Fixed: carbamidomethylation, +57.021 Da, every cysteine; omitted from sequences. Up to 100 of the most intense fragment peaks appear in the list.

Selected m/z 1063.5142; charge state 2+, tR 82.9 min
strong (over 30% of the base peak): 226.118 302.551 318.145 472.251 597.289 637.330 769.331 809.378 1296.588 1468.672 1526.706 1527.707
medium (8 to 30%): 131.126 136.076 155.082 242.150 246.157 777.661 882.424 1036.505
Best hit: LQPGYVTAWNNLGDAYESK
How sure: 0.90
Modified residues: none
Elemental formula: C96H140N24O31
Calculated mass: 2125.0116 Da
Mass error: +1.0 ppm
Backbone bonds with an ion: 6 of 18
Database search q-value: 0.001
From protein: Uncharacterized protein ycf37 (KK1_007428, A0A151U644)
Location: 287-305
Species: Cajanus cajan
Precursor neutral mass: 2125.014 Da
Residues the ladder does not order: L1-Q2, P3-V6, T7-A8, W9-N11, G13-D14, A15-K19
Peak labels: immonium Y (136.08) | b2 (242.15) | internal PGY (318.15) | y5 (597.29) | y7 (769.33) | y8 (882.42) | y11 (1296.59) | y13 (1468.67)

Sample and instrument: The sample derives from Cajanus cajan. Sample conditions: material: leaf. enzyme=trypsin. Instrument of acquisition: Q Exactive HF.